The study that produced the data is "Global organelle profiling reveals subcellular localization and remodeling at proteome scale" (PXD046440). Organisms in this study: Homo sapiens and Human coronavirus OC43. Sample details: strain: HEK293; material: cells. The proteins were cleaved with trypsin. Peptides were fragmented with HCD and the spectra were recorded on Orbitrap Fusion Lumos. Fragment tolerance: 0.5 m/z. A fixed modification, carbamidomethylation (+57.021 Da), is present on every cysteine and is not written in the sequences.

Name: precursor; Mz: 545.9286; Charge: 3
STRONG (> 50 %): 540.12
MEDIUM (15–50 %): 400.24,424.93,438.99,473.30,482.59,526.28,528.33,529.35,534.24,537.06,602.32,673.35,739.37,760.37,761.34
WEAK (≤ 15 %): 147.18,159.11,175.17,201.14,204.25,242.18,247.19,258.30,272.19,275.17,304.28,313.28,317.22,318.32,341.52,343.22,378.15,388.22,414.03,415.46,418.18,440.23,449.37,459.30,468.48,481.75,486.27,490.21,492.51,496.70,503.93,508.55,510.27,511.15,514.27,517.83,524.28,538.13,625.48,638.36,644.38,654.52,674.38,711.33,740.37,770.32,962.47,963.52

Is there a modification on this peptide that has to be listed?
The answer is no.

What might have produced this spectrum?
  REAPGNGGHSAGPSWR (prob. 99%)

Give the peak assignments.
540.12 prec-18^3+ | 528.33 y4-17 | 760.37 y7 | 739.37 b8 | 438.99 b9^2+ | 482.59 b10^2+ | 673.35 y6 | 602.32 y5 | 761.34 y7 iso1 | 529.35 y4-17 iso1 | 473.30 b10-18^2+ | 449.37 y8^2+ | 343.22 y2-18 | 511.15 b5 | 159.11 W immonium | 674.38 y6 iso1 | 638.36 b14^2+ | 175.17 y1 | 517.83 b11^2+ | 258.30 a2 | 625.48 b6

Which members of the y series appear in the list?
y1, y5, y6, y7 and y8.

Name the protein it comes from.
DNA oxidative demethylase ALKBH2 (ALKBH2, Q6NS38, Homo sapiens), residues 43 to 58.

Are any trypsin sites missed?
1 in total, after R1.